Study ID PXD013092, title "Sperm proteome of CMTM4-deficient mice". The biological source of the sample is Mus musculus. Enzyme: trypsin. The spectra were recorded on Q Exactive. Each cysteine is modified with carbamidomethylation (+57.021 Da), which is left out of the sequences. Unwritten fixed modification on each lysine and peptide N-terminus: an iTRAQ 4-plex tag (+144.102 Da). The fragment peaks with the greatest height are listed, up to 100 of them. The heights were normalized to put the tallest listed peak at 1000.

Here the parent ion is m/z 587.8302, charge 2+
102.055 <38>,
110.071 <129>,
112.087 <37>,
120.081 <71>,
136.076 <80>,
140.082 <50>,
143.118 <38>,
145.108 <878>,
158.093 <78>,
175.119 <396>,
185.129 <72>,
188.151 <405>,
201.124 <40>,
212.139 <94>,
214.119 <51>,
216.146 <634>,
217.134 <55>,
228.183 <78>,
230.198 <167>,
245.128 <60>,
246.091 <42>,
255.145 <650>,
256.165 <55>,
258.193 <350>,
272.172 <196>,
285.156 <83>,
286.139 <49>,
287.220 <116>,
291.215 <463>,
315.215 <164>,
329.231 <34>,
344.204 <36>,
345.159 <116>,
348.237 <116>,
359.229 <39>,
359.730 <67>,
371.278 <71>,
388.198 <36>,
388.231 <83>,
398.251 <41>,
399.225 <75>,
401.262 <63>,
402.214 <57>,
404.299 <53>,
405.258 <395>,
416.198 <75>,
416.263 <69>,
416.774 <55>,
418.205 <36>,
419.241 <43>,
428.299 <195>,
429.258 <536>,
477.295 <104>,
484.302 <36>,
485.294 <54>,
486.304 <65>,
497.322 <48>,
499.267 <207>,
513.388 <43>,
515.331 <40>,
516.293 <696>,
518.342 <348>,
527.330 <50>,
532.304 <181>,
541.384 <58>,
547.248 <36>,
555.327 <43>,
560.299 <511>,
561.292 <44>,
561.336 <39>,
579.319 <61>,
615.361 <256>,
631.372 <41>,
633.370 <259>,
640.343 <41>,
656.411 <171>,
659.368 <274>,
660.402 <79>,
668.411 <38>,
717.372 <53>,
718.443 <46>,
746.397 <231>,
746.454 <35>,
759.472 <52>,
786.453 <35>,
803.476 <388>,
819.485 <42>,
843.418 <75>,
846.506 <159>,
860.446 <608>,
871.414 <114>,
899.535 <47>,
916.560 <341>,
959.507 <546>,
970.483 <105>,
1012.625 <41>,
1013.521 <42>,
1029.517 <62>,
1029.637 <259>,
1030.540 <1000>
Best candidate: AVNMVPFPR
Confidence in the match: 99%
Also possible: none in contention
Modified residues: only the fixed ones
Chemical formula: C51[13C]3H87N14[15N]O12S
Monoisotopic mass: 1173.6450 Da
Explained intensity: 52%
Bonds covered: 8 of 8
Precursor neutral mass: 1173.646 Da
Order taken from the database: none
Assignments: {"175.119": "y1", "272.172": "y2", "419.241": "y3", "516.293": "y4", "615.361": "y5", "746.397": "y6", "860.446": "y7", "959.507": "y8", "216.146": "b1", "315.215": "b2", "429.258": "b3", "560.299": "b4", "659.368": "b5", "158.093": "y1-NH3", "255.145": "y2-NH3", "402.214": "y3-NH3", "499.267": "y4-NH3", "843.418": "y7-NH3", "188.151": "a1", "287.220": "a2", "401.262": "a3", "532.304": "a4", "631.372": "a5", "579.319": "precursor-NH3(2+)", "214.119": "internal VN", "217.134": "internal PF-CO", "245.128": "internal PF", "246.091": "internal NM", "345.159": "internal VNM", "112.087": "imm. R-NH3", "120.081": "imm. F", "145.108": "cleaved tag"}